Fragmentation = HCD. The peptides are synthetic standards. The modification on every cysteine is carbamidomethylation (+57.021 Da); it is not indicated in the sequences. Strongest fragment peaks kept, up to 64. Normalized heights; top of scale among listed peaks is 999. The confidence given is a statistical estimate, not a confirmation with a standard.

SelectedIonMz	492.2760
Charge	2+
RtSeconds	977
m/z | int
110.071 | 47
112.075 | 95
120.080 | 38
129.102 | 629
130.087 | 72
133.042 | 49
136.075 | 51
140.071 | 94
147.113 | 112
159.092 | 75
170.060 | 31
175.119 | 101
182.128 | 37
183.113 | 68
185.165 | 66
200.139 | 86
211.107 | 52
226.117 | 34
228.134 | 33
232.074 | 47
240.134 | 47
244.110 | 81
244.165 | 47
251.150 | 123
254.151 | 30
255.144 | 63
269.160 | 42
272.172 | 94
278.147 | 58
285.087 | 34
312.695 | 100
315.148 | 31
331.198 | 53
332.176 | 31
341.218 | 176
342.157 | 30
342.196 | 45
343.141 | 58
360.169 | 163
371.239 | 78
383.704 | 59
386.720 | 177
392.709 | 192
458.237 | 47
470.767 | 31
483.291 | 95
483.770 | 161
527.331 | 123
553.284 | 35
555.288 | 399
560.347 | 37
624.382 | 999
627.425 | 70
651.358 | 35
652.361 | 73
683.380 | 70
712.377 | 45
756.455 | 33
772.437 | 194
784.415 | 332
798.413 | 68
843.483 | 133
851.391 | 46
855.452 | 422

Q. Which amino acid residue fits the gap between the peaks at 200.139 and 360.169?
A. The observed gap, 160.030, agrees with the residue mass of cysteine (C) with carbamidomethylation, 160.031.

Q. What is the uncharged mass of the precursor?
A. Applying (m/z − 1.00728) × 2 yields 982.537 Da.

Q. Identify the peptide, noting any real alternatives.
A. KACPGVVPR (confidence 0.99)

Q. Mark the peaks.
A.
m/z 133.042: imm. C(cam)
m/z 175.119: y1
m/z 182.128: b2-H2O
m/z 183.113: b2-NH3
m/z 200.139: b2
m/z 232.074: AC internal
m/z 254.151: PGV internal
m/z 255.144: y2-NH3
m/z 272.172: y2
m/z 312.695: y6++
m/z 332.176: a3
m/z 342.157: b3-H2O
m/z 343.141: b3-NH3
m/z 360.169: b3
m/z 371.239: y3
m/z 392.709: y7++
m/z 527.331: y5
m/z 624.382: y6
m/z 712.377: b7
m/z 784.415: y7
m/z 855.452: y8

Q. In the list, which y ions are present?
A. y1, y2, y3, y5, y6, y7 and y8.